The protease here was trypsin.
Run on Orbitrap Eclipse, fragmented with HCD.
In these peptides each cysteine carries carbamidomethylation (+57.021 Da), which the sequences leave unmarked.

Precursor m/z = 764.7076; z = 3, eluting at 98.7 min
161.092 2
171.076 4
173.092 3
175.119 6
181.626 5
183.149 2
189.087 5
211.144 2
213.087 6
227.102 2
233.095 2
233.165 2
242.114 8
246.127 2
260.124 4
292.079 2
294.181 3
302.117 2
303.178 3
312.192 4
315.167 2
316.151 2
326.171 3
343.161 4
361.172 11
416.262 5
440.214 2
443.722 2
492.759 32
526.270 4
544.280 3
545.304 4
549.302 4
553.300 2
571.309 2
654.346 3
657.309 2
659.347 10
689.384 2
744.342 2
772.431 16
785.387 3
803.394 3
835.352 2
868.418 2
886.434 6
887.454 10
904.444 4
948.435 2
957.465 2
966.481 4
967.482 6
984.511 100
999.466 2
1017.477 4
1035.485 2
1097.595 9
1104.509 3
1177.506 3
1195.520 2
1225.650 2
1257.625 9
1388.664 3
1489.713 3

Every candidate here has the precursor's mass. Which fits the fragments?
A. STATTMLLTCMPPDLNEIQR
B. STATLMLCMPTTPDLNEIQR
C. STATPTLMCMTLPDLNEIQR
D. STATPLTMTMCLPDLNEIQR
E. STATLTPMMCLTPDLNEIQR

Final answer: D, STATPLTMTMCLPDLNEIQR. b and y ions matched to peaks: 13 for A, 13 for B, 18 for C, 23 for D and 15 for E.

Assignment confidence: near certain, 99%
Peaks accounted for:
175.119,y1
303.178,y2
416.262,y3
545.304,y4
659.347,y5
772.431,y6
887.454,y7
984.511,y8
492.759,y8(2+)
1097.595,y9
549.302,y9(2+)
1257.625,y10
1388.664,y11
1489.713,y12
966.481,y16(2+)
189.087,b2
260.124,b3
361.172,b4
571.309,b6
803.394,b8
904.444,b9
1035.485,b10
1195.520,b11
967.482,y8-NH3
957.465,y16-H2O(2+)
171.076,b2-H2O
242.114,b3-H2O
343.161,b4-H2O
440.214,b5-H2O
553.300,b6-H2O
654.346,b7-H2O
785.387,b8-H2O
886.434,b9-H2O
1017.477,b10-H2O
1177.506,b11-H2O
161.092,a2
173.092,internal TA
183.149,internal PL-CO
211.144,internal PL
213.087,internal PD
233.095,internal TM
292.079,internal MC
294.181,internal TPL-H2O
312.192,internal TPL
326.171,internal LPD
544.280,internal PLTMT